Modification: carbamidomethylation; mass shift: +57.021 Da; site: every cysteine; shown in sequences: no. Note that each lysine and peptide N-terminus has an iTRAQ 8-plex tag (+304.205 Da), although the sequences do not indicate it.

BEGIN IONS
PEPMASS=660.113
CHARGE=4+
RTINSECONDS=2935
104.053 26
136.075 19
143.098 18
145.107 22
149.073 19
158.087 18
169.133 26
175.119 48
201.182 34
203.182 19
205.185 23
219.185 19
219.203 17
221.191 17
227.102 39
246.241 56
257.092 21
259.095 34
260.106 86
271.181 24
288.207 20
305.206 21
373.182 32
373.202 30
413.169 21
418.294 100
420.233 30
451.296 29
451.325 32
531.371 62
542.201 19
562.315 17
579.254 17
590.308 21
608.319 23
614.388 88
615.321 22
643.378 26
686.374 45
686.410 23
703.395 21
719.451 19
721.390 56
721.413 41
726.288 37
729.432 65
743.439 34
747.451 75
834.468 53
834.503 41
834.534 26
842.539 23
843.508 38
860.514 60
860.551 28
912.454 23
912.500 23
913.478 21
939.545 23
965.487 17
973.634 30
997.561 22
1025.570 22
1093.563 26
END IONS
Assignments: y_1 +K 451.325; y_2 +Y 614.388; y_3 +E 743.439; y_5 +PV 939.545; b_1 +L 418.294; b_2 +L 531.371; b_4 +ES 747.451; b_5 +L 860.551; b_6 +L 973.634; y_7-H2O++ 590.308; b_4-H2O 729.432; b_5-H2O 842.539; internal PEGE 413.169; imm(Y) 136.075
Peptide matches: {"LLESLLPSPEGEEPVEYK": "90%"}
Mods: only the fixed ones
Molecular formula: C106[13C]14H193N25[15N]2O38
Matched intensity: 30%
Bond coverage: 9 of 17
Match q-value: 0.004
Order taken from the database: E3-S4, P7-E13, P14-V15

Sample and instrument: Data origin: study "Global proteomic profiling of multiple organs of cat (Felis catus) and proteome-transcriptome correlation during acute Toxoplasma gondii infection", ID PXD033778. The sample was sourced from Felis catus. The proteins underwent trypsin digestion. Measured on TripleTOF 5600.